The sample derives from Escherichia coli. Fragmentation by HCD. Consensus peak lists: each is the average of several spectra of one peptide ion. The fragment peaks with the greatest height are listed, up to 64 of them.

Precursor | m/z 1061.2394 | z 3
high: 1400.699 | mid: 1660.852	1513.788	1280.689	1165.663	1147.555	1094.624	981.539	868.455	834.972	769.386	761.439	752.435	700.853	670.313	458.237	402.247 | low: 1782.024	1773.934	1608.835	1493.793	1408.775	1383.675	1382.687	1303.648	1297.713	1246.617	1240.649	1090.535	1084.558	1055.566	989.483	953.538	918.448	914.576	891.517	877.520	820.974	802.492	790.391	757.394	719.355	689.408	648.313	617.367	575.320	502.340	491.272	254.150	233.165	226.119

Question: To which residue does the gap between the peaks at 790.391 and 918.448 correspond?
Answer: The gap comes to 128.057. The residue that fits is glutamine (Q), residue mass 128.059.

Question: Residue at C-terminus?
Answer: Arginine (R)

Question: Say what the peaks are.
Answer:
internal PGV	254.150
y3+	402.247
b4+	458.237
b9++	491.272
internal KLFL	502.340
y5+	648.313
b6+	670.313
y14++	700.853
y6+	719.355
b14-H2O++	752.435
y15++	757.394
b14++	761.439
b7+	769.386
y7+	790.391
b15++	834.972
b8+	868.455
b16++	891.517
y8+	918.448
a9+	953.538
b9+	981.539
y9+	989.483
prec-NH3+++	1055.566
y10+	1090.535
b10+	1094.624
y11+	1147.555
b11+	1165.663
y12+	1246.617
b12+	1280.689
y13+	1303.648
y14-H2O+	1382.687
y14-NH3+	1383.675
y14+	1400.699
b13+	1408.775
y15+	1513.788
y16+	1660.852
y17+	1773.934
b16+	1782.024

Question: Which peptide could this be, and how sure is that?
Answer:
* VSRDPDVVLLADKLFLPGVGTAQAAMDQVR	very high

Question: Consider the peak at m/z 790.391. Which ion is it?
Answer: The peak at m/z 790.391 is the ion y7+, which here means the last 7 residues (AAMDQVR), charge 1+.

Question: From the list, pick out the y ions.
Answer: y3, y5, y6, y7, y8, y9, y10, y11, y12, y13, y14, y15, y16 and y17.

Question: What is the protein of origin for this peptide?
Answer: Imidazole glycerol phosphate synthase subunit HisH (hisH, P60595), residues 29 to 58.